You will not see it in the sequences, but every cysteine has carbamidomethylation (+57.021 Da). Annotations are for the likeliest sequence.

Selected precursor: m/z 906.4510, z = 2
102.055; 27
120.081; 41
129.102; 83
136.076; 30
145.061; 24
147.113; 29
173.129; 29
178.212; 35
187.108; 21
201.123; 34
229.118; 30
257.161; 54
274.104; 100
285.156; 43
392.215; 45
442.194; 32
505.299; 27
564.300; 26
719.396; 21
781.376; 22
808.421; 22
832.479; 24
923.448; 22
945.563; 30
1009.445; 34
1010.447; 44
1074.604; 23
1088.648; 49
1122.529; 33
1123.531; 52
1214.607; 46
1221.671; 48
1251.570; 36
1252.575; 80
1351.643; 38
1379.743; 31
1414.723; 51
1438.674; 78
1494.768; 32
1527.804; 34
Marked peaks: 274.104: internal-DSA; 129.102: y1-H2O; 1221.671: y11; 392.215: y4; 120.081: Imm-F; 201.123: y2-NH3; 1494.768: y14; 1379.743: y13; 945.563: y9; 147.113: y1; 102.055: Imm-E; 505.299: y5; 832.479: y8; 1074.604: y10; 719.396: y7
Top hit: (ac)-M(ox)KDSAFELLDVISSAK
Match confidence: 90%
Calculated mass: 1810.9023 Da
Error: -8.2 ppm
Share of listed intensity explained: 38%
Order taken from the database: M1-K2, S4-A5, D10-V11, S13-A15

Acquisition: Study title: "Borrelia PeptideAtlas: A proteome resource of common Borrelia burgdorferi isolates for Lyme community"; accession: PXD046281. The sample was sourced from Borreliella burgdorferi.